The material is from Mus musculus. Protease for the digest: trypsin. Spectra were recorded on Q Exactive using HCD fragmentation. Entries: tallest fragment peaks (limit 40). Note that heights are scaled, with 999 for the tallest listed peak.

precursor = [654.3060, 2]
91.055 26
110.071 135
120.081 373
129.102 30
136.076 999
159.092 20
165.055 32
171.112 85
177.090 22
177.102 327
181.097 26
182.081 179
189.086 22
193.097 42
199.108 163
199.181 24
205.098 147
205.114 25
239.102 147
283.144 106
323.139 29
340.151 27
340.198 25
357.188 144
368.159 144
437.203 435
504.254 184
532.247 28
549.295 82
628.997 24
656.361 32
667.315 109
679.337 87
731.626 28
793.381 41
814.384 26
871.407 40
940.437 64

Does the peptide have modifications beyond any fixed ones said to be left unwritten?
Yes. To be listed: a diglycine remnant of ubiquitin on K6.

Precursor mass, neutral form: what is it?
1306.597 Da, obtained as 2 × (m/z − 1.00728).

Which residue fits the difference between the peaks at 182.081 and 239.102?
Gap 57.021: glycine (G), residue mass 57.021.

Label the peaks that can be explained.
182.081: y1 | 239.102: y2 | 340.151: y3 | 437.203: y4 | 679.337: y5 | 793.381: y6 | 205.098: b2 | 368.159: b3 | 871.407: b6 | 177.102: a2 | 171.112: internal-PT-CO | 181.097: internal-PT-H2O | 199.108: internal-PT | 340.198: internal-K[+114.0429]P | 357.188: internal-NK[+114.0429] | 504.254: internal-FNK[+114.0429] | 667.315: internal-YFNK[+114.0429] | 120.081: imm. F | 136.076: imm. Y

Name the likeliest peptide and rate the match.
GFYFNK[+114.0429]PTGY
Probability correct: 99%

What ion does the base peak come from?
The m/z 136.076 peak is imm. Y, meaning the immonium ion of tyrosine.

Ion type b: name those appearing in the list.
b2, b3 and b6.

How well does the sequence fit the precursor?
We calculate m/z 654.3064, so the error is -0.6 ppm.